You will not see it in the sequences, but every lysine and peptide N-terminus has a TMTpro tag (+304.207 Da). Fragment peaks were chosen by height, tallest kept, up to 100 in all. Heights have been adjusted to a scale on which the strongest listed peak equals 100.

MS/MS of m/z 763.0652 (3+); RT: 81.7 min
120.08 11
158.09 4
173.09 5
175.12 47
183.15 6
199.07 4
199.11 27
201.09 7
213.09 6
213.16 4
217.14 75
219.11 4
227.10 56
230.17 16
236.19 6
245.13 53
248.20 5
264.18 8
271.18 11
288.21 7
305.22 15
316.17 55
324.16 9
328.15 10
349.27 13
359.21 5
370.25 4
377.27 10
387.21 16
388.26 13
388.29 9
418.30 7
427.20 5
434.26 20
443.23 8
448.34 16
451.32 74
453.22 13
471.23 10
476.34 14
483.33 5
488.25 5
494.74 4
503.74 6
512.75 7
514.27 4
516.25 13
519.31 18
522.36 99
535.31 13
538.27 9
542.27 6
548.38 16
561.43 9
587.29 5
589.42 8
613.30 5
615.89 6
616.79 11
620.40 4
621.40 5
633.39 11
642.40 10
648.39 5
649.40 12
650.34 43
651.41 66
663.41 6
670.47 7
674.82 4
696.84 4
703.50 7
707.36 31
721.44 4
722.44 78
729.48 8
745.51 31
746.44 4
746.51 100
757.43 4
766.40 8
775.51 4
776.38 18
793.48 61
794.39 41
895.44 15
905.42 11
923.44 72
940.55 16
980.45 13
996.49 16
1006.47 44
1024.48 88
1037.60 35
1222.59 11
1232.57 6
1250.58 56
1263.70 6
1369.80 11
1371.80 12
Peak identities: 451.32 y_1 +K, 522.36 y_2 +A, 651.41 y_3 +E, 722.44 y_4 +A, 793.48 y_5 +A, 940.55 y_6 +F, 1037.60 y_7 +P, 519.31 y_7 2+, 1263.70 y_9 +PE, 434.26 b_1 +E, 535.31 b_2 +T, 650.34 b_3 +D, 707.36 b_4 +G, 794.39 b_5 +S, 923.44 b_6 +E, 1024.48 b_7 +T, 1250.58 b_9 +PE, 633.39 y_3-H2O, 776.38 b_5-H2O, 905.42 b_6-H2O, 1006.47 b_7-H2O, 1232.57 b_9-H2O, 766.40 a_5, 895.44 a_6, 996.49 a_7, 1222.59 a_9, 173.09 AE-CO internal, 199.11 TP internal, 201.09 AE internal, 217.14 PF-CO internal, 219.11 FA internal, 227.10 PE internal, 245.13 PF internal, 316.17 PFA internal, 324.16 PEP internal, 328.15 ETP internal, 387.21 PFAA internal, 471.23 PEPF internal, 516.25 PFAAE internal, 542.27 PEPFA internal, 587.29 PFAAEA internal, 613.30 PEPFAA internal, 120.08 Imm-F, 305.22 cleaved tag
Suggested sequence: ETDGSETPEPFAAEAK - secure
Modifications: only the fixed ones
Theoretical neutral mass: 2286.1513 Da
Explained intensity: 70%
Backbone bonds with an ion: 14 of 15
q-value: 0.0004
From protein: Staphylococcal nuclease domain-containing protein 1 (Snd1, Q78PY7)
Taxon: Mus musculus

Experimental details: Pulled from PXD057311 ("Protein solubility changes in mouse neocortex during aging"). Biological source: Mus musculus. The peptides result from digestion with trypsin. MS instrument: Orbitrap Exploris 480 | fragmentation: HCD.